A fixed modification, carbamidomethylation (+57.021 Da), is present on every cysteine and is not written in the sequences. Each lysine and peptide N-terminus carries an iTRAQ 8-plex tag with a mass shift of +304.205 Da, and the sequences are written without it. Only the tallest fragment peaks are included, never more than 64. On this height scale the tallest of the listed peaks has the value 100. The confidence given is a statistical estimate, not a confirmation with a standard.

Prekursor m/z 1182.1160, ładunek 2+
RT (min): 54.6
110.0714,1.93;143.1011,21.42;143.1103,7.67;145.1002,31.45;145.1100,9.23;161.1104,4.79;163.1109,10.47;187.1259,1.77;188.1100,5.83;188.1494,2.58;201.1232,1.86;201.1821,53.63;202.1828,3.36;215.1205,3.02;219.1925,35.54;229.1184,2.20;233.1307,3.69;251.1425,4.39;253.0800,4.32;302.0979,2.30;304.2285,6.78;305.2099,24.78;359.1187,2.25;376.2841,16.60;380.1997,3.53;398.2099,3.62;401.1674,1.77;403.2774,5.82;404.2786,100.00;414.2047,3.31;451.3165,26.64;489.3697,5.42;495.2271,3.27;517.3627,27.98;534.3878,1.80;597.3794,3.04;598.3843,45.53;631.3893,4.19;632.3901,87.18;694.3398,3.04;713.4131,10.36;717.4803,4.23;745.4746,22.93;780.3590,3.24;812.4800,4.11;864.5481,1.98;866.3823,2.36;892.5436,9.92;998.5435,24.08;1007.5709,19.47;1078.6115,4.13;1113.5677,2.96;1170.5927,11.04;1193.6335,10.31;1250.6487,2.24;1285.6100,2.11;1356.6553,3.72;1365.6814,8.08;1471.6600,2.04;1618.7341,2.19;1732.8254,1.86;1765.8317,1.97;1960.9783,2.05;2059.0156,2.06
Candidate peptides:
- VIDIFDADGN(deam)GEVDFK, very strong
Molecular formula: C92[13C]14H163N23[15N]2O35
Backbone bonds with an ion: 14 of 15
Interpreted peaks:
mz,ion
201.1232,int. ID-CO
229.1184,int. ID
302.0979,int. DAD
305.2099,cleaved tag
359.1187,int. DADG
376.2841,a1
401.1674,int. N(deam)GEV
404.2786,b1
451.3165,y1
489.3697,a2
517.3627,b2
598.3843,y2
632.3901,b3
713.4131,y3
717.4803,a4
745.4746,b4
812.4800,y4
864.5481,a5
892.5436,b5
998.5435,y6
1007.5709,b6
1078.6115,b7
1113.5677,y7
1170.5927,y8
1193.6335,b8
1250.6487,b9
1285.6100,y9
1356.6553,y10
1365.6814,b10
1618.7341,y12
1765.8317,b14

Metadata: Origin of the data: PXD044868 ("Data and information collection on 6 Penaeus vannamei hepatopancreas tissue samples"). The sample was sourced from Penaeus vannamei. Recorded for this sample: material: hepatopancreas; treatment: white spot syndrome virus infection; time: 12 h post infection. Proteolysis: trypsin. Spectra were acquired on Q Exactive HF.